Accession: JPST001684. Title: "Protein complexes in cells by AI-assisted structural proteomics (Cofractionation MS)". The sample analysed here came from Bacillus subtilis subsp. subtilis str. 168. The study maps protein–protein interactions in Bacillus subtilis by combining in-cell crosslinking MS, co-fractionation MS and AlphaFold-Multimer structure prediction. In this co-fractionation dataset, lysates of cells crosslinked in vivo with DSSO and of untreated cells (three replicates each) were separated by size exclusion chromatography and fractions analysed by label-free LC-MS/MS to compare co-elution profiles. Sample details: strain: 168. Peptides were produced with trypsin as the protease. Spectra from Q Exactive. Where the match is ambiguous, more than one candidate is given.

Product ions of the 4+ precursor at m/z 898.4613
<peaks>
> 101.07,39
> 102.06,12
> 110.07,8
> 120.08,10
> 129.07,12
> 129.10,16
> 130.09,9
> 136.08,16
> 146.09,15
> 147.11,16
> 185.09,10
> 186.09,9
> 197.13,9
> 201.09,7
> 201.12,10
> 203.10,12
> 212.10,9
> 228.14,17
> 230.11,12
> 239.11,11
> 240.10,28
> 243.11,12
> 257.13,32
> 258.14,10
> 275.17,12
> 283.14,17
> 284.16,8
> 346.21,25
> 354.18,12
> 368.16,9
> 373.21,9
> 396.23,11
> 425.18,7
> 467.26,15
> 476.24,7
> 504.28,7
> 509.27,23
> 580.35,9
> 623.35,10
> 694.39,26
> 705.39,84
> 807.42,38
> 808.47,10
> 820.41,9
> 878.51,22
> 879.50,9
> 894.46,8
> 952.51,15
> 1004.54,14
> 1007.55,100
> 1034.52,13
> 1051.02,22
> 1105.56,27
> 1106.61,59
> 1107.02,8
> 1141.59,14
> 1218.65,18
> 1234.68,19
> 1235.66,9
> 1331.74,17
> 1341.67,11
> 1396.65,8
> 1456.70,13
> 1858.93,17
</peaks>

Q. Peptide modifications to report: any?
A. The answer is no.

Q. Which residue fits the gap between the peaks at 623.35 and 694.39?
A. Taking the difference yields 71.04, in agreement with alanine (A), residue mass 71.04.

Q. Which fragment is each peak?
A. 147.11 y1, 275.17 y2, 346.21 y3, 509.27 y4, 705.39 y6, 820.41 y7, 467.26 y8(2+), 1004.54 y9, 1141.59 y10, 1341.67 y12, 1456.70 y13, 894.46 y16(2+), 1858.93 y17, 1051.02 y20(2+), 203.10 b2, 373.21 b4, 623.35 b6, 694.39 b7, 878.51 b9, 1007.55 b10, 504.28 b10(2+), 1106.61 b11, 1234.68 b12, 129.10 y1-H2O, 130.09 y1-NH3, 258.14 y2-NH3, 185.09 b2-H2O, 284.16 b3-H2O, 186.09 QG internal, 197.13 PV internal, 201.09 AE internal, 201.12 TV internal, 228.14 VQ internal, 243.11 QGG internal, 257.13 QQ internal, 101.07 immonium Q, 102.06 immonium E, 110.07 immonium H, 120.08 immonium F, 136.08 immonium Y

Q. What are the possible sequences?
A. TTVALHAIAEVQQQGGQAAFIDAEHALDPVYAQK
Estimated confidence: firm

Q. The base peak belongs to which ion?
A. The peak at m/z 1007.55 is assigned to b10, which represents the first 10 residues (TTVALHAIAE), charge 1+.

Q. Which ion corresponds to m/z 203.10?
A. The peak at m/z 203.10 is the ion b2, which here means the first 2 residues (TT), charge 1+.

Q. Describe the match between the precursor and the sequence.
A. A theoretical m/z of 898.4614 puts the error at -0.1 ppm.

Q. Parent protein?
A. Protein RecA (recA, P16971), residues 71 to 104.